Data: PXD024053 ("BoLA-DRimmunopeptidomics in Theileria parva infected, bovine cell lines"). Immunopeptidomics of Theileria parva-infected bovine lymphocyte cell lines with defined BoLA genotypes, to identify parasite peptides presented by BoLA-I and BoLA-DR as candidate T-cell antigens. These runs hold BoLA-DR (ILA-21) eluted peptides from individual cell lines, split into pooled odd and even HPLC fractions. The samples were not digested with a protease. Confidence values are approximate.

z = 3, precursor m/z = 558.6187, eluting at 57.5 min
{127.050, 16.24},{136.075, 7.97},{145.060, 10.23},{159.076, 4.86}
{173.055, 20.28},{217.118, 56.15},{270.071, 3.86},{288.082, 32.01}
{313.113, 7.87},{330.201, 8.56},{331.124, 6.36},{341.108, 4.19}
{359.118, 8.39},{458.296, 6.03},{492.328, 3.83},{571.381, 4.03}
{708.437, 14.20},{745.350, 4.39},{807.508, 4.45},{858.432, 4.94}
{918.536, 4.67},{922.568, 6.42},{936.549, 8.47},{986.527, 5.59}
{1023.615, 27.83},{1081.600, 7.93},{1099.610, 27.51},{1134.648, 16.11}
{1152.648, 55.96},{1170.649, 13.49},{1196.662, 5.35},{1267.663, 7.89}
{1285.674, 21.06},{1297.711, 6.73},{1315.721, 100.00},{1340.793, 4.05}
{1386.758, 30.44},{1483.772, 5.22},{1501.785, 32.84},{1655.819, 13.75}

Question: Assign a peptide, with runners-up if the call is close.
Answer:
* GDDAYETTLHIKLPT [0.99]

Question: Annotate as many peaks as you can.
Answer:
| m/z | ion |
|---|---|
| 136.075 | immonium Y |
| 145.060 | a_2 |
| 173.055 | b_2 |
| 217.118 | y_2 |
| 270.071 | b_3-H2O |
| 288.082 | b_3 |
| 330.201 | y_3 |
| 331.124 | a_4 |
| 341.108 | b_4-H2O |
| 359.118 | b_4 |
| 458.296 | y_4 |
| 492.328 | int. LHIK |
| 571.381 | y_5 |
| 708.437 | y_6 |
| 922.568 | y_8 |
| 1023.615 | y_9 |
| 1134.648 | y_10-H2O |
| 1152.648 | y_10 |
| 1297.711 | y_11-H2O |
| 1315.721 | y_11 |
| 1386.758 | y_12 |
| 1483.772 | y_13-H2O |
| 1501.785 | y_13 |